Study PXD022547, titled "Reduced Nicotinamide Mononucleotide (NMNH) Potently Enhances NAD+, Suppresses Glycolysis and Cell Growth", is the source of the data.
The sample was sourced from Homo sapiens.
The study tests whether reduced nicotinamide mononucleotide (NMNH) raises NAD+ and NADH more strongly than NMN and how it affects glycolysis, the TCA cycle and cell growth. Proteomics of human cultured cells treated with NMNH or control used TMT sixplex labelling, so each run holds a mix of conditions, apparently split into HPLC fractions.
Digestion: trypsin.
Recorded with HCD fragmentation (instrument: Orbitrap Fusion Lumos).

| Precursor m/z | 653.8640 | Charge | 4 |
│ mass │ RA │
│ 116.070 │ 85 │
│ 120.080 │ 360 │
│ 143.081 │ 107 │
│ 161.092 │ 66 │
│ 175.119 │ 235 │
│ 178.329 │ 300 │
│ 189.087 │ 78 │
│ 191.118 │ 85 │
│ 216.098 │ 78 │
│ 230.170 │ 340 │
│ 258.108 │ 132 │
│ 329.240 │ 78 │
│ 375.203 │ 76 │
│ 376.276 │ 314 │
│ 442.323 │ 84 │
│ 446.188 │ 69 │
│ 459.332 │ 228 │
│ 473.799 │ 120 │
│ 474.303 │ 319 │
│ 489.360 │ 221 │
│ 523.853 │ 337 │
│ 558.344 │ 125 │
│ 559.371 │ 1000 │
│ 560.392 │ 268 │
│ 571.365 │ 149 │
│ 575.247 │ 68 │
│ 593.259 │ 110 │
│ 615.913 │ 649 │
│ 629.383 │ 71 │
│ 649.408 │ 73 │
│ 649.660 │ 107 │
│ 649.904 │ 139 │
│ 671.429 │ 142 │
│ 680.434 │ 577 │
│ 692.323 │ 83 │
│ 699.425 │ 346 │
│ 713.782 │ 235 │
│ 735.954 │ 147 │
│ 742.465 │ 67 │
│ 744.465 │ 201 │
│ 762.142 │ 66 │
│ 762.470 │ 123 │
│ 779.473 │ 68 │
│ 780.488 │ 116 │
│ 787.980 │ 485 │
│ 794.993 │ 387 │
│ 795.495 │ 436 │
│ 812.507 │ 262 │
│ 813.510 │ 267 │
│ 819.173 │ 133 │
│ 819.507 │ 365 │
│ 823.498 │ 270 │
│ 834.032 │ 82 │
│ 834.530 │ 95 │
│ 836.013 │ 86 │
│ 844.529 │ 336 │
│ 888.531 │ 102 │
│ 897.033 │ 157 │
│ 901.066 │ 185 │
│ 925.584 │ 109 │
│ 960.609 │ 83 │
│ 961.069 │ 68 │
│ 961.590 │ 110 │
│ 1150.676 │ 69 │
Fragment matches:
| m/z | ion |
|---|---|
| 376.276 | y1 +K[TMT6plex] |
| 489.360 | y2 +L |
| 560.392 | y3 +A |
| 459.332 | y4^2 +K[TMT6plex] |
| 523.853 | y5^2 +E |
| 559.371 | y6^2 +A |
| 615.913 | y7^2 +I |
| 680.434 | y8^2 +E |
| 744.465 | y9^2 +Q |
| 787.980 | y10^2 +S |
| 823.498 | y11^2 +A |
| 897.033 | y12^2 +F |
| 961.069 | y13^2 +Q |
| 189.087 | b2 +ST |
| 446.188 | b5 +GEA |
| 593.259 | b6 +F |
| 692.323 | b7 +V |
| 671.429 | y8-H2O^2 |
| 735.954 | y9-NH3^2 |
| 779.473 | y10-NH3^2 |
| 575.247 | b6-H2O |
| 161.092 | a2 |
| 216.098 | internal SQ |
| 258.108 | internal QE |
| 375.203 | internal FVQ |
| 558.344 | internal AEK[TMT6plex] |
| 629.383 | internal AEK[TMT6plex]A |
| 120.080 | F immonium |
| 230.170 | intact tag |
Putative IDs:
1. STGEAFVQFASQEIAEK[TMT6plex]ALK[TMT6plex]	99%
Modifications: a TMT 6/10/11-plex tag on K17 and a TMT 6/10/11-plex tag on K20
Precursor mass error: +0.2 ppm
Matched intensity: 53%
Backbone bonds with an ion: 16 of 19
Observed mass: 2611.427 Da
Order not fixed by the main ion series: S1-T2, G3-A5